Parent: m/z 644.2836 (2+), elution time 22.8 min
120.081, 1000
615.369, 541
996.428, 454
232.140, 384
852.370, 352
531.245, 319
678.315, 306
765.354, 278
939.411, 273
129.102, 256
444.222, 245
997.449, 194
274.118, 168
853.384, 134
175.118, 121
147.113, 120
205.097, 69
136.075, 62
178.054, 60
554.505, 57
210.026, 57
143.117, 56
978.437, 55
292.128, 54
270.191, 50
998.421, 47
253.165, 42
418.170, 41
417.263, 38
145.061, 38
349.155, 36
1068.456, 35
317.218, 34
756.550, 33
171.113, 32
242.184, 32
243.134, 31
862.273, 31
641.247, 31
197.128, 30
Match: GSFGSSSFSPDGR
Certainty: 99%
PTMs: none
Formula: C54H78N16O21
Precursor mass error: -0.1 ppm
Bonds covered: 10 of 12
Fragment ions:
120.08 → F immonium
996.43 → y10
232.14 → y2
852.37 → y8
531.25 → y5
678.32 → y6
765.35 → y7
939.41 → y9
444.22 → y4
274.12 → b3-H2O
175.12 → y1
205.10 → int(FG)
978.44 → y10-H2O
292.13 → b3
418.17 → b5-H2O
145.06 → b2
349.16 → b4

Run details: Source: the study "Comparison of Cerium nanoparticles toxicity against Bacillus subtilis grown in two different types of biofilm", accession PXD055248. The sample is from Bacillus subtilis. Cell pellets lysed in urea/CTAB buffer, proteins embedded in photopolymerised polyacrylamide plugs, reduced, alkylated, in-gel trypsin digestion; nanoLC C18 (nanoACQUITY) coupled to Q Exactive Plus, positive mode, top-10 data-dependent HCD. Sample conditions: strain: NCIB3610. enzyme=trypsin.